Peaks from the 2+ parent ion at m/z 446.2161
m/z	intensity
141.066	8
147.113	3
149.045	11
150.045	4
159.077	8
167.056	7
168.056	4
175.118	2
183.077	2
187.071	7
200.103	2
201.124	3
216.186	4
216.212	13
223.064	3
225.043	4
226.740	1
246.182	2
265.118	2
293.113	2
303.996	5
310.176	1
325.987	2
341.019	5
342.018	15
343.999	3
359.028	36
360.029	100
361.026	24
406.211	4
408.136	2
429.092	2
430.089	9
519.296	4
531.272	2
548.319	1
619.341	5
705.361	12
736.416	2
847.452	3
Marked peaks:
m/z 147.113: y1
m/z 159.077: a2
m/z 187.071: b2
m/z 246.182: y2
m/z 406.211: y3
m/z 519.296: y4
m/z 705.361: y6
Peptide candidates:
#1 GEGEIC(cam)VK - 0.90
Monoisotopic mass: 890.4168 Da
Precursor error: +1.0 ppm
Share of listed intensity explained: 12%
Cleavages seen: 5 of 7
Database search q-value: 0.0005
Precursor neutral mass: 890.418 Da

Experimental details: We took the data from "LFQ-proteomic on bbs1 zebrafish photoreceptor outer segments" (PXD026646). The sample comes from Danio rerio. Experimental condition: material: photoreceptor outer segments (retina); genotype: bbs1 knockout; time: adult, 5 months; extract: sucrose gradient enriched outer segments. Proteins were digested with trypsin. The fragmentation method was HCD, and the measurements were made on Q Exactive HF.